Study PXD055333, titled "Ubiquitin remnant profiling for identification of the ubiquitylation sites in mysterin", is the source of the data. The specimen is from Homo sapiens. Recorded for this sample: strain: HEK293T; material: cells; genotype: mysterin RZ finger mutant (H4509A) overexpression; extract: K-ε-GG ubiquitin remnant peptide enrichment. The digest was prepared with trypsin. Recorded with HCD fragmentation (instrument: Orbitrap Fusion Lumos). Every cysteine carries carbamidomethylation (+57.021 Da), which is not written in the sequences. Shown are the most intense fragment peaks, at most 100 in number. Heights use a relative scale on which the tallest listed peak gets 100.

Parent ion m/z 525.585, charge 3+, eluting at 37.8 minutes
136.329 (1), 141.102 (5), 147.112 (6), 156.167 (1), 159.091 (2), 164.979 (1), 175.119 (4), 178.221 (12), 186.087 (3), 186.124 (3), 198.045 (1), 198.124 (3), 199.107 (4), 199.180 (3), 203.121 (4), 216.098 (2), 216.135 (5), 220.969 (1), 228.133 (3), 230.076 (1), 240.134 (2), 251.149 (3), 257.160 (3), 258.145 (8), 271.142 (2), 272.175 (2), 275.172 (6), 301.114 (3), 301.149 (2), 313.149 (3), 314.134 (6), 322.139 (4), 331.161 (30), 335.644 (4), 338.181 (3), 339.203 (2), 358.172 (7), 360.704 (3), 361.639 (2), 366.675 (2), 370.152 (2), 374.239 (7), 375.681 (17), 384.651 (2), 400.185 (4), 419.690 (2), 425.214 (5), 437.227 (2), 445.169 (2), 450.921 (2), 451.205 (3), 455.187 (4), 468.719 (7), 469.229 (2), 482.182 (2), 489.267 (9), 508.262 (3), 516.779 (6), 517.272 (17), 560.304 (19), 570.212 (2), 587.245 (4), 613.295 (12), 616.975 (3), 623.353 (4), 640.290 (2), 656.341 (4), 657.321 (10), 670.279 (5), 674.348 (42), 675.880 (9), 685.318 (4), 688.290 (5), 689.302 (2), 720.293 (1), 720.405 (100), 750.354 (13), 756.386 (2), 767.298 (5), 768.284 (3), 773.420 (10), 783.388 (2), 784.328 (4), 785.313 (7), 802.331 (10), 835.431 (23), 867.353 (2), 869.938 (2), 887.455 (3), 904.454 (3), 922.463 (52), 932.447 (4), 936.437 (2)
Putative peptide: DK[+114.0429]DNTNVNADVQK
Certainty: 99%
Also possible: nothing close
Modified residues: a diglycine remnant of ubiquitin on K2
Explained intensity: 30%
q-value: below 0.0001
Protein's organism: Homo sapiens
Measured neutral mass: 1573.733 Da
Stretches of unproven order: D1-K2, D3-N4
Fragment matches: 147.112 [y1], 257.160 [y2-18], 258.145 [y2-17], 275.172 [y2], 301.114 [int. NAD], 335.644 [b5-18^2], 358.172 [b2], 374.239 [y3], 400.185 [int. VNAD], 445.169 [int. DNTN], 451.205 [b7^2], 455.187 [b3-18], 489.267 [y4], 560.304 [y5], 570.212 [b4-17], 587.245 [b4], 656.341 [y6-18], 657.321 [y6-17], 670.279 [b5-18], 674.348 [y6], 688.290 [b5], 756.386 [y7-17], 773.420 [y7], 784.328 [b6-18], 785.313 [b6-17], 802.331 [b6], 887.455 [y8]
Likely interfering peptide: KSDPVVSYR, charge 2, m/z 525.78; its peaks: 175.119 [y1], 216.135 [b2], 331.161 [b3], 338.181 [y2], 425.214 [y3], 623.353 [y5], 720.405 [y6], 835.431 [y7], 922.463 [y8]